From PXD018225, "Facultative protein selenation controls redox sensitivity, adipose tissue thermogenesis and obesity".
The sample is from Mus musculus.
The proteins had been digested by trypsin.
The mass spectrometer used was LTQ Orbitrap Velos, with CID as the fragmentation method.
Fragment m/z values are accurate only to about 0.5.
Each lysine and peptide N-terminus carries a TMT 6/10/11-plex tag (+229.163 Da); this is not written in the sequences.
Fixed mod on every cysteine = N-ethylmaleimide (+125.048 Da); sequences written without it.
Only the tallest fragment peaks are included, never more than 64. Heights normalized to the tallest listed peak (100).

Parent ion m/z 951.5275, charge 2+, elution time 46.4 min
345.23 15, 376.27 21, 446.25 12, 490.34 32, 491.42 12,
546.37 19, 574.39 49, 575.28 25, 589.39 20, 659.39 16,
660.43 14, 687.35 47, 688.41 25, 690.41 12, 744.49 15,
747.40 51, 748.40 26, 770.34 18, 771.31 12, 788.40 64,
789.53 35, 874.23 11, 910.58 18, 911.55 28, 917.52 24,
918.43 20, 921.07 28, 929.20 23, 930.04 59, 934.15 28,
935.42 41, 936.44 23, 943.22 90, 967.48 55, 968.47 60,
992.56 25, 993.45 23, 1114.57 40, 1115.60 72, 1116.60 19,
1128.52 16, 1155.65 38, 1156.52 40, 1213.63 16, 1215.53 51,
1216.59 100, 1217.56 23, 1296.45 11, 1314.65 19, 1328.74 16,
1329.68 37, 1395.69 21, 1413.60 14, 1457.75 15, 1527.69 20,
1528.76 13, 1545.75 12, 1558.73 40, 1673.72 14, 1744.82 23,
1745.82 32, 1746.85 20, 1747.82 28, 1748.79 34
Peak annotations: 376.27 is y1, 490.34 is y2, 589.39 is y3, 690.41 is y4, 747.40 is y5, 910.58 is y6, 967.48 is y7, 1114.57 is y8, 1215.53 is y9, 1328.74 is y10, 345.23 is b1, 446.25 is b2, 574.39 is b3, 687.35 is b4, 788.40 is b5, 935.42 is b6, 992.56 is b7, 1155.65 is b8, 917.52 is b6-H2O, 1395.69 is b11-NH3, 546.37 is a3, 659.39 is a4, 770.34 is b5-H2O or y12-H2O++, 491.42 is y2 13C, 688.41 is b4 13C, 748.40 is y5 13C, 789.53 is b5 13C, 936.44 is b6 13C
Potential peptides:
  DTQLTFGYGTVNK (99%)
Explained intensity: 44%
Bonds covered: 12 of 12
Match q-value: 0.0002
Measured neutral mass: 1901.040 Da
Order not shown by the fragments: none